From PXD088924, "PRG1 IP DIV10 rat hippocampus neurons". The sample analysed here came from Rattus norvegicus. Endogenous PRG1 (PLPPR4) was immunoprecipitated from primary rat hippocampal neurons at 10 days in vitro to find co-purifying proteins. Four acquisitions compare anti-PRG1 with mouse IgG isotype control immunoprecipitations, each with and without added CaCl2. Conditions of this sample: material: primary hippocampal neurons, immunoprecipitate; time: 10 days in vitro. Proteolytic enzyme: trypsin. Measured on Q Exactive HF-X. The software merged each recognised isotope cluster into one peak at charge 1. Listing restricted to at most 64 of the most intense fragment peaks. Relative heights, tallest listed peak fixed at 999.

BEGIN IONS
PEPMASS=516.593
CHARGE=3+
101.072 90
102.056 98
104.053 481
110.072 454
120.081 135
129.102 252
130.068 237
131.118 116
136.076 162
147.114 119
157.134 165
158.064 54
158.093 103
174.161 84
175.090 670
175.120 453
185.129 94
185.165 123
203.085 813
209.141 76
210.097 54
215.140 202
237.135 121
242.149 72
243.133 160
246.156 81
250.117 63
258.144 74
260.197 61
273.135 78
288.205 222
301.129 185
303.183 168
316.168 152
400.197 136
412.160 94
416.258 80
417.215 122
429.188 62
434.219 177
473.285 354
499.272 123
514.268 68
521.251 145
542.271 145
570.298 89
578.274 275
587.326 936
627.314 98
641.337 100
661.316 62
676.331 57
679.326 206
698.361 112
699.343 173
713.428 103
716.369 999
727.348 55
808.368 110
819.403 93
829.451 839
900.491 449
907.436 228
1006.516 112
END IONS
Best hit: IQYHVVETGSMGAR (0.99)
Mods: none
Elemental formula: C66H106N20O21S
Monoisotopic mass: 1546.7562 Da
Intensity explained: 31%
Cleavages seen: 11 of 13
Source protein: Transmembrane 9 superfamily member 2 (Tm9sf2, Q66HG5)
Organism: Rattus norvegicus
Measured neutral mass: 1546.757 Da
Residues the ladder does not order: I1-Q2, Y3-H4
Interpreted peaks: 101.072 imm Q; 102.056 imm E; 104.053 imm M; 110.072 imm H; 136.076 imm Y; 158.093 y1-NH3+; 175.120 y1+; 242.149 b2+; 246.156 y2+; 303.183 y3+; 400.197 YHV internal; 429.188 QYH internal; 434.219 y4+; 499.272 YHVV internal; 514.268 b9++; 521.251 y5+; 542.271 b4+; 578.274 y6+; 641.337 b5+; 661.316 y7-H2O+; 679.326 y7+; 808.368 y8+; 907.436 y9+; 1006.516 y10+